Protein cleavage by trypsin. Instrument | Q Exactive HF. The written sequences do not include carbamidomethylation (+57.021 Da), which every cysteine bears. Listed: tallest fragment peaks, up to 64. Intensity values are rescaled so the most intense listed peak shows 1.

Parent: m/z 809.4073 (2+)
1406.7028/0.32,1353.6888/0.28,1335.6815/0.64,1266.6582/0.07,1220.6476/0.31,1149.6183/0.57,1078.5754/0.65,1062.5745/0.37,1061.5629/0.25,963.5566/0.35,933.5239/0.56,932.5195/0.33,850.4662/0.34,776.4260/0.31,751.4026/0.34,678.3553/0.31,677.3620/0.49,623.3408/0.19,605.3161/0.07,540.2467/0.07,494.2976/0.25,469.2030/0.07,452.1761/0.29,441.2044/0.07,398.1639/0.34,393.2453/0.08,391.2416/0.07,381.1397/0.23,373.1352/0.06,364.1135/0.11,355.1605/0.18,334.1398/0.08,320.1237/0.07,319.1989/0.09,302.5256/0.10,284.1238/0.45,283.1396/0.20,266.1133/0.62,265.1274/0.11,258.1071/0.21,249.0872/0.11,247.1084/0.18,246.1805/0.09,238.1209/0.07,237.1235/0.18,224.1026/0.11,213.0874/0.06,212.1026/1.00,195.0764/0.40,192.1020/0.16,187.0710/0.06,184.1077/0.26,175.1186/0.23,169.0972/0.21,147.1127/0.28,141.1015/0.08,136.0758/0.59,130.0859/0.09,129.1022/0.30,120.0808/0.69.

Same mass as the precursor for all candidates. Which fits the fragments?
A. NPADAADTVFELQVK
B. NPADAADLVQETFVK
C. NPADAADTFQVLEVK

Option B.

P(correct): 0.99
Ion assignments: 147.11 = y1, 246.18 = y2, 393.25 = y3, 494.30 = y4, 623.34 = y5, 751.40 = y6, 850.47 = y7, 963.56 = y8, 1078.58 = y9, 1149.62 = y10, 1220.65 = y11, 1335.68 = y12, 1406.70 = y13, 212.10 = b2, 283.14 = b3, 398.16 = b4, 469.20 = b5, 540.25 = b6, 129.10 = y1-H2O, 130.09 = y1-NH3, 1061.56 = y9-NH3, 195.08 = b2-NH3, 265.13 = b3-H2O, 266.11 = b3-NH3, 381.14 = b4-NH3, 452.18 = b5-NH3, 184.11 = a2, 141.10 = int PA-CO, 169.10 = int PA, 187.07 = int AD, 258.11 = int QE, 284.12 = int PAD, 355.16 = int PADA, 373.14 = int DAAD, 120.08 = immonium F